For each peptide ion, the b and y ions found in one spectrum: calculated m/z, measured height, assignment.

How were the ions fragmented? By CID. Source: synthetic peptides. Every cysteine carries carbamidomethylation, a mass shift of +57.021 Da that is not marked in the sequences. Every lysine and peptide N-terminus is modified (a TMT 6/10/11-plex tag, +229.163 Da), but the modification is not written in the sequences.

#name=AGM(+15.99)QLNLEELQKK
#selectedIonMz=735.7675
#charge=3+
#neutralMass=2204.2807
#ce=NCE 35
#ProductMz, Rel. Int., assignment
376.28, 50.0, y1
487.84, 100.0, y4²⁺
552.36, 100.0, y5²⁺
915.51, 50.0, b12²⁺

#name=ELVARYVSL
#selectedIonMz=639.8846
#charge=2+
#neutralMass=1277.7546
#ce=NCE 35
#ProductMz, Rel. Int., assignment
219.13, 12.0, y2
359.21, 59.0, b1
399.76, 86.0, b5²⁺
460.78, 3.0, y8²⁺
472.30, 72.0, b2
481.27, 43.0, y4
530.82, 98.0, b7²⁺
571.37, 77.0, b3
574.34, 100.0, b8²⁺
642.40, 12.0, b4
708.40, 35.0, y6
798.50, 6.0, b5
807.47, 50.0, y7
920.56, 76.0, y8
961.57, 3.0, b6
1060.64, 11.0, b7
1147.67, 2.0, b8

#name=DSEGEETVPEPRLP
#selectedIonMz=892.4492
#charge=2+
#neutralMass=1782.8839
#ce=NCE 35
#ProductMz, Rel. Int., assignment
345.20, 11.0, b1
385.26, 5.0, y3
404.24, 2.0, y7²⁺
432.23, 5.0, b2
482.31, 100.0, y4
561.27, 16.0, b3
611.35, 2.0, y5
618.29, 5.0, b4
708.40, 46.0, y6
720.35, 2.0, y13²⁺
747.34, 26.0, b5
778.38, 56.0, b12²⁺
807.47, 9.0, y7
834.92, 25.0, b13²⁺
876.38, 19.0, b6
908.52, 16.0, y8
977.43, 29.0, b7
1037.56, 16.0, y9
1076.49, 62.0, b8
1166.61, 2.0, y10
1173.55, 3.0, b9
1223.63, 20.0, y11
1302.59, 76.0, b10
1352.67, 3.0, y12
1439.70, 16.0, y13
1555.74, 2.0, b12

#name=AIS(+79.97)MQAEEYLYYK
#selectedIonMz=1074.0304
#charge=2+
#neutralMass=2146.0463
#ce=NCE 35
#ProductMz, Rel. Int., assignment
301.21, 7.0, b1
376.28, 56.0, y1
414.29, 36.0, b2
539.34, 75.0, y2
654.34, 3.0, y8²⁺
702.40, 100.0, y3
712.33, 3.0, b4
718.37, 5.0, y9²⁺
783.89, 2.0, y10²⁺
815.49, 69.0, y4
840.39, 36.0, b5
867.39, 8.0, y11²⁺
911.43, 33.0, b6
923.93, 6.0, y12²⁺
978.55, 85.0, y5
1040.47, 52.0, b7
1107.59, 67.0, y6
1169.51, 31.0, b8
1236.64, 62.0, y7
1307.67, 89.0, y8
1332.57, 24.0, b9
1435.73, 40.0, y9
1445.66, 29.0, b10
1566.77, 74.0, y10
1608.72, 26.0, b11
1733.77, 20.0, y11
1771.79, 14.0, b12
1846.85, 4.0, y12

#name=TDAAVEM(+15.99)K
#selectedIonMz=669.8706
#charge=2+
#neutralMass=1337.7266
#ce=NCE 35
#ProductMz, Rel. Int., assignment
331.22, 10.0, b1
376.28, 13.0, y1
446.24, 100.0, b2
447.25, 8.0, y6²⁺
517.28, 22.0, b3
523.31, 23.0, y2
588.32, 46.0, b4
652.35, 26.0, y3
687.39, 39.0, b5
751.42, 14.0, y4
816.43, 51.0, b6
822.46, 13.0, y5
893.50, 70.0, y6
963.47, 7.0, b7
1008.52, 12.0, y7

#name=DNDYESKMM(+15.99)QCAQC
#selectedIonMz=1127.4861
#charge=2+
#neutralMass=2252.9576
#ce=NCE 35
#ProductMz, Rel. Int., assignment
345.20, 8.7, b1
459.24, 3.3, b2
538.17, 2.2, y4
574.27, 68.5, b3
655.84, 5.4, b7²⁺
666.23, 2.2, y5
721.36, 6.5, b8²⁺
737.33, 8.7, b4
794.87, 5.4, b9²⁺
813.27, 6.5, y6
858.90, 14.1, b10²⁺
866.37, 32.6, b5
898.37, 4.3, y12²⁺
938.92, 22.8, b11²⁺
944.31, 3.3, y7
953.40, 6.5, b6
974.44, 29.3, b12²⁺
1038.47, 100.0, b13²⁺
1301.57, 4.3, y8
1310.66, 14.1, b7
1388.60, 15.2, y9
1441.70, 19.6, b8
1517.64, 3.3, y10
1588.74, 7.6, b9
1680.71, 29.3, y11
1716.80, 2.2, b10
1795.73, 2.2, y12
1909.78, 6.5, y13
1947.87, 1.1, b12

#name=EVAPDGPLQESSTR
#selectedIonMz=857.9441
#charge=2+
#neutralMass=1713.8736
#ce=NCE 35
#ProductMz, Rel. Int., assignment
359.21, 15.0, b1
450.23, 5.0, y4
458.28, 18.0, b2
459.24, 1.0, y8²⁺
529.32, 24.0, b3
579.27, 1.0, y5
707.33, 1.0, y6
741.40, 70.0, b5
798.42, 3.0, b6
917.47, 3.0, y8
974.49, 100.0, y9
1008.56, 2.0, b8
1089.52, 2.0, y10
1136.61, 2.0, b9
1186.57, 32.0, y11
1257.61, 13.0, y12
1265.66, 4.0, b10
1356.68, 8.0, y13
1540.77, 1.0, b13